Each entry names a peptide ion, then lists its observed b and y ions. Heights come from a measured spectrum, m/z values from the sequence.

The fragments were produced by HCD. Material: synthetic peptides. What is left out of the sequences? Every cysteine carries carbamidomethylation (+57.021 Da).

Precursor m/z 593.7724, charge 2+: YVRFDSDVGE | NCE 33
m/z 148.06 intensité 33 [y1]
m/z 205.08 intensité 58 [y2]
m/z 263.14 intensité 2 [b2]
m/z 304.15 intensité 3 [y3]
m/z 419.24 intensité 4 [b3]
m/z 442.20 intensité 6 [b7(2+)]
m/z 681.34 intensité 8 [b5]
m/z 768.37 intensité 3 [b6]
m/z 883.39 intensité 100 [b7]
m/z 924.41 intensité 3 [y8]
m/z 982.46 intensité 21 [b8]
m/z 1039.48 intensité 12 [b9]

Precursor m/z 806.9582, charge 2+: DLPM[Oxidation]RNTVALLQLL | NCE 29
m/z 132.10 intensité 9 [y1]
m/z 229.12 intensité 4 [b2]
m/z 245.19 intensité 23 [y2]
m/z 373.24 intensité 16 [y3]
m/z 422.70 intensité 2 [b7(2+)]
m/z 472.24 intensité 11 [b8(2+)]
m/z 486.33 intensité 7 [y4]
m/z 507.76 intensité 81 [b9(2+)]
m/z 564.30 intensité 100 [b10(2+)]
m/z 599.41 intensité 2 [y5]
m/z 620.84 intensité 38 [b11(2+)]
m/z 629.31 intensité 1 [b5]
m/z 670.45 intensité 3 [y6]
m/z 684.87 intensité 17 [b12(2+)]
m/z 692.90 intensité 8 [y12(2+)]
m/z 741.41 intensité 21 [b13(2+)]
m/z 743.35 intensité 2 [b6]
m/z 844.40 intensité 5 [b7]
m/z 943.47 intensité 24 [b8]
m/z 1014.50 intensité 46 [b9]
m/z 1127.59 intensité 53 [b10]
m/z 1240.67 intensité 34 [b11]
m/z 1368.73 intensité 12 [b12]

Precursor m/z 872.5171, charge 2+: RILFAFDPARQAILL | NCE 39
m/z 245.19 intensité 4 [y2]
m/z 270.19 intensité 3 [b2]
m/z 383.28 intensité 3 [b3]
m/z 480.77 intensité 2 [b8(2+)]
m/z 530.34 intensité 4 [b4]
m/z 594.34 intensité 5 [b10(2+)]
m/z 601.38 intensité 5 [b5]
m/z 658.37 intensité 2 [b11(2+)]
m/z 693.89 intensité 2 [b12(2+)]
m/z 713.47 intensité 2 [y6]
m/z 748.45 intensité 8 [b6]
m/z 784.50 intensité 1 [y7]
m/z 806.97 intensité 1 [b14(2+)]
m/z 863.48 intensité 100 [b7]
m/z 881.56 intensité 90 [y8]
m/z 996.58 intensité 1 [y9]
m/z 1031.57 intensité 4 [b9]
m/z 1143.65 intensité 2 [y10]
m/z 1214.69 intensité 2 [y11]
m/z 1361.76 intensité 4 [y12]
m/z 1474.84 intensité 4 [y13]
m/z 1587.93 intensité 2 [y14]

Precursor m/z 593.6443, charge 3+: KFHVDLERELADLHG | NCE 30
m/z 213.10 intensité 58 [y2]
m/z 276.17 intensité 15 [b2]
m/z 326.18 intensité 53 [y3]
m/z 413.23 intensité 9 [b3]
m/z 441.21 intensité 3 [y4]
m/z 455.74 intensité 4 [y8(2+)]
m/z 512.30 intensité 5 [b4]
m/z 513.28 intensité 3 [b8(2+)]
m/z 520.26 intensité 2 [y9(2+)]
m/z 576.80 intensité 21 [y10(2+)]
m/z 577.80 intensité 3 [b9(2+)]
m/z 625.33 intensité 3 [y6]
m/z 627.32 intensité 9 [b5]
m/z 634.32 intensité 19 [y11(2+)]
m/z 669.86 intensité 3 [b11(2+)]
m/z 683.85 intensité 36 [y12(2+)]
m/z 727.38 intensité 100 [b12(2+)]
m/z 752.38 intensité 70 [y13(2+)]
m/z 754.37 intensité 2 [y7]
m/z 783.92 intensité 52 [b13(2+)]
m/z 825.92 intensité 32 [y14(2+)]
m/z 1154.60 intensité 5 [b9]
m/z 1267.63 intensité 3 [y11]
m/z 1366.70 intensité 3 [y12]

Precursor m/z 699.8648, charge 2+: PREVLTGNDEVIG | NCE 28
m/z 189.12 intensité 31 [y2]
m/z 254.16 intensité 2 [b2]
m/z 288.19 intensité 3 [y3]
m/z 383.20 intensité 2 [b3]
m/z 434.24 intensité 2 [b8(2+)]
m/z 482.27 intensité 6 [b4]
m/z 491.75 intensité 27 [b9(2+)]
m/z 556.27 intensité 100 [b10(2+)]
m/z 595.36 intensité 12 [b5]
m/z 605.81 intensité 62 [b11(2+)]
m/z 662.35 intensité 12 [b12(2+)]
m/z 696.40 intensité 9 [b6]
m/z 753.43 intensité 2 [b7]
m/z 804.37 intensité 1 [y8]
m/z 867.47 intensité 5 [b8]
m/z 982.50 intensité 9 [b9]
m/z 1111.54 intensité 45 [b10]
m/z 1210.61 intensité 53 [b11]

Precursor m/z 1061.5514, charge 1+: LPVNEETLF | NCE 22
m/z 211.14 intensité 2 [b2]
m/z 310.21 intensité 2 [b3]
m/z 424.26 intensité 6 [b4]
m/z 553.30 intensité 17 [b5]
m/z 682.34 intensité 41 [b6]
m/z 752.35 intensité 7 [y6]
m/z 783.39 intensité 55 [b7]
m/z 896.47 intensité 100 [b8]
m/z 948.47 intensité 8 [y8]

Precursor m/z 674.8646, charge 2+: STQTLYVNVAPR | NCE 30
m/z 175.12 intensité 3 [y1]
m/z 189.09 intensité 8 [b2]
m/z 272.17 intensité 24 [y2]
m/z 317.15 intensité 6 [b3]
m/z 343.21 intensité 24 [y3]
m/z 409.73 intensité 2 [y7(2+)]
m/z 418.19 intensité 17 [b4]
m/z 442.28 intensité 8 [y4]
m/z 531.28 intensité 5 [b5]
m/z 556.32 intensité 35 [y5]
m/z 655.39 intensité 44 [y6]
m/z 694.34 intensité 2 [b6]
m/z 818.45 intensité 100 [y7]
m/z 931.54 intensité 39 [y8]
m/z 1006.52 intensité 1 [b9]
m/z 1032.58 intensité 43 [y9]
m/z 1160.64 intensité 8 [y10]

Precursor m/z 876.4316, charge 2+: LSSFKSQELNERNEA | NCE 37
m/z 201.12 intensité 13 [b2]
m/z 288.16 intensité 8 [b3]
m/z 333.14 intensité 2 [y3]
m/z 435.22 intensité 1 [b4]
m/z 489.24 intensité 19 [y4]
m/z 563.32 intensité 2 [b5]
m/z 618.28 intensité 9 [y5]
m/z 650.35 intensité 6 [b6]
m/z 659.32 intensité 9 [y11(2+)]
m/z 732.33 intensité 18 [y6]
m/z 732.86 intensité 1 [y12(2+)]
m/z 767.39 intensité 2 [b13(2+)]
m/z 776.37 intensité 3 [y13(2+)]
m/z 778.41 intensité 1 [b7]
m/z 819.89 intensité 3 [y14(2+)]
m/z 845.41 intensité 28 [y7]
m/z 907.45 intensité 2 [b8]
m/z 974.45 intensité 24 [y8]
m/z 1102.51 intensité 24 [y9]
m/z 1189.54 intensité 100 [y10]
m/z 1317.64 intensité 21 [y11]
m/z 1464.71 intensité 5 [y12]
m/z 1551.74 intensité 3 [y13]
m/z 1638.77 intensité 1 [y14]

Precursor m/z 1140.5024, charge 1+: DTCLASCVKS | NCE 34
m/z 217.08 intensité 4 [b2]
m/z 234.14 intensité 46 [y2]
m/z 333.21 intensité 10 [y3]
m/z 377.11 intensité 100 [b3]
m/z 490.20 intensité 70 [b4]
m/z 493.24 intensité 48 [y4]
m/z 561.23 intensité 91 [b5]
m/z 580.28 intensité 52 [y5]
m/z 648.27 intensité 27 [b6]
m/z 651.31 intensité 26 [y6]
m/z 764.40 intensité 12 [y7]
m/z 808.30 intensité 10 [b7]
m/z 907.36 intensité 8 [b8]
m/z 924.43 intensité 11 [y8]
m/z 1025.48 intensité 12 [y9]

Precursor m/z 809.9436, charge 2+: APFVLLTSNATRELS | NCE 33
m/z 169.10 intensité 39 [b2]
m/z 316.17 intensité 79 [b3]
m/z 415.23 intensité 59 [b4]
m/z 504.28 intensité 7 [y4]
m/z 528.32 intensité 34 [b5]
m/z 605.33 intensité 10 [y5]
m/z 636.36 intensité 3 [b12(2+)]
m/z 641.40 intensité 12 [b6]
m/z 676.36 intensité 10 [y6]
m/z 700.88 intensité 8 [b13(2+)]
m/z 742.45 intensité 2 [b7]
m/z 790.41 intensité 16 [y7]
m/z 877.44 intensité 46 [y8]
m/z 978.49 intensité 100 [y9]
m/z 1014.56 intensité 1 [b10]
m/z 1091.57 intensité 94 [y10]
m/z 1204.65 intensité 82 [y11]
m/z 1271.71 intensité 2 [b12]
m/z 1303.72 intensité 22 [y12]
m/z 1400.75 intensité 3 [b13]
m/z 1450.79 intensité 15 [y13]